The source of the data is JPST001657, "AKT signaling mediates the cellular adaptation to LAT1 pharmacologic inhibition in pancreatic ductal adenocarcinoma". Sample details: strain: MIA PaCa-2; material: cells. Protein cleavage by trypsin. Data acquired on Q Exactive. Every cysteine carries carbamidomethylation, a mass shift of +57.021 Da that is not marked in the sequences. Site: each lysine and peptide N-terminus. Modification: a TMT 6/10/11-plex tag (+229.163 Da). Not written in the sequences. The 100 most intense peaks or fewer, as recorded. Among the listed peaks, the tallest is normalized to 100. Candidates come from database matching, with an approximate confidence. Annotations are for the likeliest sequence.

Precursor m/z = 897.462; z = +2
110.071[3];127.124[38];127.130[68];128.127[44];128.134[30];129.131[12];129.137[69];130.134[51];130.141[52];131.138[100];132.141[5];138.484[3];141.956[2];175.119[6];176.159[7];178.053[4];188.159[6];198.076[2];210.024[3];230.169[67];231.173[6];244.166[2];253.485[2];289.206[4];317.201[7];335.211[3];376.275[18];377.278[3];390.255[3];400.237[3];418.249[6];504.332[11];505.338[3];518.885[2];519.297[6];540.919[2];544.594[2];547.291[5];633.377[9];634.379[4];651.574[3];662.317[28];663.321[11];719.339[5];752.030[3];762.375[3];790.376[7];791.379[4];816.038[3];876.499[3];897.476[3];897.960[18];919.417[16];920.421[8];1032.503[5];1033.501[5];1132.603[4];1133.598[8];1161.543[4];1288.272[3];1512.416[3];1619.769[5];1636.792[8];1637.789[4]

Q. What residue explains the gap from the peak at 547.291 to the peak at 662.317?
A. For a gap of 115.026, the match is aspartate (D), with residue mass 115.027.

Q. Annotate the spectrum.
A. 376.275 y1 +K, 504.332 y2 +Q, 633.377 y3 +E, 1132.603 y8, 317.201 b1 +S, 418.249 b2 +T, 547.291 b3 +E, 662.317 b4 +D, 719.339 b5 +G, 790.376 b6 +A, 919.417 b7 +E, 1032.503 b8 +L, 1161.543 b9 +E, 400.237 b2-H2O, 289.206 a1, 390.255 a2, 519.297 a3, 230.169 whole tag, 127.124 tag reporter, 127.130 tag reporter, 128.127 tag reporter, 128.134 tag reporter, 129.131 tag reporter, 129.137 tag reporter, 130.134 tag reporter, 130.141 tag reporter, 131.138 tag reporter, 132.141 tag reporter isotope, 231.173 whole tag isotope, 377.278 y1 isotope, 505.338 y2 isotope, 634.379 y3 isotope, 663.321 b4 isotope, 791.379 b6 isotope, 920.421 b7 isotope, 1033.501 b8 isotope

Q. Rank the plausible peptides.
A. STEDGAELEEQK 99%

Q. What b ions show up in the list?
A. b1, b2, b3, b4, b5, b6, b7, b8 and b9.

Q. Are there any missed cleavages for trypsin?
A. No.

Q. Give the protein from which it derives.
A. Protein AHNAK2 (AHNAK2, Q8IVF2), residues 5714 to 5725.